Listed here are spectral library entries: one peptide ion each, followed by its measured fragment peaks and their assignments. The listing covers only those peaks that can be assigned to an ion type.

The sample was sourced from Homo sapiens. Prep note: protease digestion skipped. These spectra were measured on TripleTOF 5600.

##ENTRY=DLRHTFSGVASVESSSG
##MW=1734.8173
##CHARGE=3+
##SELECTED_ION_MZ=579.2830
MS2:
1) 163.070; 29 "y2"
2) 522.279; 12 "b4"
3) 577.285; 14 "b11-H2O++"
4) 586.303; 23 "b11++"
5) 623.319; 14 "b5"
6) 627.319; 23 "b12-NH3++"
7) 652.281; 13 "y7"
8) 700.355; 18 "b13++"
9) 735.378; 19 "b14-NH3++"
10) 778.374; 24 "b15-H2O++"
11) 839.442; 16 "b7-H2O"
12) 896.410; 15 "b8-H2O"
13) 914.436; 50 "b8"
14) 985.534; 64 "a9"
15) 1013.524; 69 "b9"
16) 1153.566; 100 "b11-H2O"
17) 1171.578; 82 "b11"
18) 1252.627; 73 "b12-H2O"
19) 1270.669; 63 "b12"
20) 1381.692; 21 "b13-H2O"
21) 1399.689; 23 "b13"
22) 1468.722; 18 "b14-H2O"
23) 1486.738; 24 "b14"
24) 1555.728; 42 "b15-H2O"
25) 1573.749; 24 "b15"
26) 1642.767; 50 "b16-H2O"
27) 1735.808; 50 "prec"
Certainty: very strong, 99%

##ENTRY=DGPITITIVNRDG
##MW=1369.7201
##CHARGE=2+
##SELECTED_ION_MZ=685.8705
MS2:
1) 155.081; 2 "internal GP"
2) 183.148; 18 "internal PI-CO"
3) 187.141; 4 "internal IT-CO"
4) 211.140; 4 "internal PI"
5) 215.138; 7 "internal IT"
6) 252.097; 5 "b3-H2O"
7) 268.167; 3 "internal GPI"
8) 270.109; 19 "b3"
9) 294.183; 10 "internal PIT-H2O"
10) 298.174; 2 "internal TIT-H2O"
11) 312.191; 6 "internal PIT"
12) 316.190; 2 "internal TIT"
13) 337.185; 10 "y6++"
14) 347.171; 3 "y3"
15) 355.193; 14 "a4"
16) 369.219; 2 "internal GPIT"
17) 383.186; 4 "b4"
18) 444.180; 4 "y4-NH3"
19) 456.253; 3 "a5"
20) 461.206; 14 "y4"
21) 466.232; 17 "b5-H2O"
22) 484.236; 5 "b5"
23) 551.316; 2 "y10++"
24) 560.284; 12 "y5"
25) 579.307; 6 "b6-H2O"
26) 590.838; 2 "b11++"
27) 597.325; 2 "b6"
28) 599.851; 6 "y11++"
29) 673.365; 22 "y6"
30) 676.858; 3 "prec-H2O++"
31) 680.343; 2 "b7-H2O"
32) 698.365; 3 "b7"
33) 756.397; 3 "y7-H2O"
34) 774.413; 100 "y7"
35) 793.461; 3 "b8-H2O"
36) 869.482; 2 "y8-H2O"
37) 887.501; 53 "y8"
38) 910.506; 2 "b9"
39) 970.535; 2 "y9-H2O"
40) 988.550; 81 "y9"
41) 1101.637; 7 "y10"
42) 1180.669; 3 "b11"
Certainty: very strong, 99%

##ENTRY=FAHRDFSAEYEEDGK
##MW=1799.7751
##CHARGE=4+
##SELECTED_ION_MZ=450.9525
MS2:
1) 102.055; 33 "Imm-E"
2) 110.070; 20 "Imm-H"
3) 129.101; 27 "y1-H2O"
4) 136.077; 84 "Imm-Y"
5) 204.131; 39 "y2"
6) 219.112; 5 "b2"
7) 301.147; 5 "y3-H2O"
8) 319.157; 25 "y3"
9) 356.166; 6 "b3"
10) 430.192; 13 "y4-H2O"
11) 448.205; 37 "y4"
12) 559.237; 36 "y5-H2O"
13) 577.247; 37 "y5"
14) 627.311; 13 "b5"
15) 714.331; 5 "y12-H2O++"
16) 740.304; 12 "y6"
17) 746.374; 11 "a6"
18) 774.370; 5 "b6"
19) 843.392; 7 "b7-H2O"
20) 861.404; 5 "b7"
21) 904.447; 4 "a8"
22) 914.411; 16 "b8-H2O"
23) 932.438; 6 "b8"
24) 1033.490; 7 "a9"
25) 1043.465; 6 "b9-H2O"
26) 1061.478; 100 "b9"
27) 1224.535; 18 "b10"
28) 1353.627; 6 "b11"
Certainty: very strong, 99%

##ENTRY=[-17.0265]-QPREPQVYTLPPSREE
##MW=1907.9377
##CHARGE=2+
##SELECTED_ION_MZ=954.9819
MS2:
1) 325.193; 13 "internal PQV"
2) 348.177; 10 "b3-NH3"
3) 365.189; 10 "b3"
4) 488.256; 13 "internal PQVY"
5) 494.236; 30 "b4"
6) 537.252; 10 "y9-H2O++"
7) 574.254; 10 "b5-NH3"
8) 591.269; 10 "b5"
9) 600.283; 21 "y5-NH3"
10) 697.317; 40 "y6-NH3"
11) 714.349; 91 "y6"
12) 719.357; 18 "b6"
13) 801.398; 11 "b7-NH3"
14) 818.424; 34 "b7"
15) 827.433; 27 "y7"
16) 850.951; 11 "y14++"
17) 881.435; 11 "b15++"
18) 890.467; 27 "y15-H2O++"
19) 928.464; 8 "y8"
20) 981.508; 8 "b8"
21) 1054.529; 12 "a9"
22) 1082.576; 28 "b9"
23) 1091.548; 48 "y9"
24) 1167.625; 78 "a10"
25) 1177.630; 12 "b10-H2O"
26) 1190.590; 8 "y10"
27) 1195.615; 100 "b10"
28) 1415.734; 57 "y12"
29) 1476.762; 9 "b13"
30) 1632.888; 32 "b14"
Certainty: very strong, 99%